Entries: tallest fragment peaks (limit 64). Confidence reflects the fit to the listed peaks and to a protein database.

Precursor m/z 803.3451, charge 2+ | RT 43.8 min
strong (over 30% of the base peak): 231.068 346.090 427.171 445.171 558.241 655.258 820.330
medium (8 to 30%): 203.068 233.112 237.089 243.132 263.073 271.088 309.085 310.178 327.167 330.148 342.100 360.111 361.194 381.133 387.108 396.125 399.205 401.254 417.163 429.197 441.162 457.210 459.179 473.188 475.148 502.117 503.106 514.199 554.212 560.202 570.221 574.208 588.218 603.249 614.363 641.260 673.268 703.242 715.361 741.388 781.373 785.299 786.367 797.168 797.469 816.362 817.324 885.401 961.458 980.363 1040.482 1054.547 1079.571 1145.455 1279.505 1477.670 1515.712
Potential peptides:
  DDDVIDIEDDLDDV (confident, 99%)
Modifications: none
Monoisotopic mass: 1604.6577 Da
Precursor error: +11.2 ppm
Share of listed intensity explained: 37%
Order not fixed by the main ion series: E8-D10, L11-D12, D13-V14
Peak labels: 233.112: y2, 820.330: y7, 231.068: b2, 346.090: b3, 445.171: b4, 558.241: b5, 673.268: b6, 786.367: b7, 1145.455: b10, 655.258: b6-H2O, 203.068: a2, 417.163: a4, 342.100: int EDD-H2O, 360.111: int EDD, 459.179: int DDLD, 473.188: int DIED

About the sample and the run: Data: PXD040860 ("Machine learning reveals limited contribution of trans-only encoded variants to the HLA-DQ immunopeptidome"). Sampled organism(s): Homo sapiens. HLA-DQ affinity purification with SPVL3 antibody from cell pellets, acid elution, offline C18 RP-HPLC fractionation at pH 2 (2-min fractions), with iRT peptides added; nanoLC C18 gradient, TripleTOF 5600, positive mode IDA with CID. Conditions of this sample: run type: fraction series; strain: IHW09063; material: HLA-homozygous B lymphoblastoid cells; medium: RPMI with 15% fetal bovine serum and sodium pyruvate; extract: HLA-DQ-bound peptides (SPVL3 antibody affinity eluate); fraction: RP-HPLC fraction 25. Was there a digestion step? No, the peptides were measured without protease treatment. The mass spectrometer used for acquisition was TripleTOF 5600.